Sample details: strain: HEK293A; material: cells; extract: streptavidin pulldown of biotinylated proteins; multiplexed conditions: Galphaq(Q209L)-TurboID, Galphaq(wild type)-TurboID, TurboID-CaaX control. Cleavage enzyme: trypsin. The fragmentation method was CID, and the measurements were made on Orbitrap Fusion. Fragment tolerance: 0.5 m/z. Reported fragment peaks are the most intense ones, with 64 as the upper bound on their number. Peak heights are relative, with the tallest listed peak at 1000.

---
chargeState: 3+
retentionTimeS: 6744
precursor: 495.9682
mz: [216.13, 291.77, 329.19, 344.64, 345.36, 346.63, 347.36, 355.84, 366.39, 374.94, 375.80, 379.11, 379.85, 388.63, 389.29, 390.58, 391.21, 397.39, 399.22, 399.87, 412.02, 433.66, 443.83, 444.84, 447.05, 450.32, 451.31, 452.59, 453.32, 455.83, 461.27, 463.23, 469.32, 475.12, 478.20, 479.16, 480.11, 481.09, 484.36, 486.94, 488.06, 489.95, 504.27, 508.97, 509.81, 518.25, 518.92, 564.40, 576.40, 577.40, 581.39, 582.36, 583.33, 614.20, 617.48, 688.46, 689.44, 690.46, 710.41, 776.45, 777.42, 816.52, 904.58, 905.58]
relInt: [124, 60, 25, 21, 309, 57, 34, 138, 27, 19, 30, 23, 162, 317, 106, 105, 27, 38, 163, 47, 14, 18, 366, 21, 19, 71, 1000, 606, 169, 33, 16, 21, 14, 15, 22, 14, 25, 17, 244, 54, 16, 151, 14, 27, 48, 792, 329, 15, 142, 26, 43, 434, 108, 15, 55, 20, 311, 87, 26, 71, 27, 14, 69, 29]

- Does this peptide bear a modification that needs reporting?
  Yes, as follows: a TMTpro tag on the N-terminus and a TMTpro tag on K8.

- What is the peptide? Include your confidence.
  [+304.2071]-SALLSQMK[+304.2071], high

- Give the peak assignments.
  {"y(2)(2+)": 291.77, "b(4)(2+)": 345.36, "y(3)(2+)": 355.84, "b(5)-H2O(2+)": 379.85, "b(5)(2+)": 388.63, "y(4)(2+)": 399.22, "b(6)-H2O(2+)": 443.83, "y(1)": 451.31, "b(6)(2+)": 452.59, "y(5)(2+)": 455.83, "b(2)": 463.23, "precursor-H2O(3+)": 489.95, "b(7)(2+)": 518.25, "b(3)": 576.40, "b(3) iso1": 577.40, "y(2)": 582.36, "y(2) iso1": 583.33, "b(4)": 689.44, "b(4) iso1": 690.46, "y(3)": 710.41, "b(5)": 776.45, "b(5) iso1": 777.42, "b(6)": 904.58, "b(6) iso1": 905.58}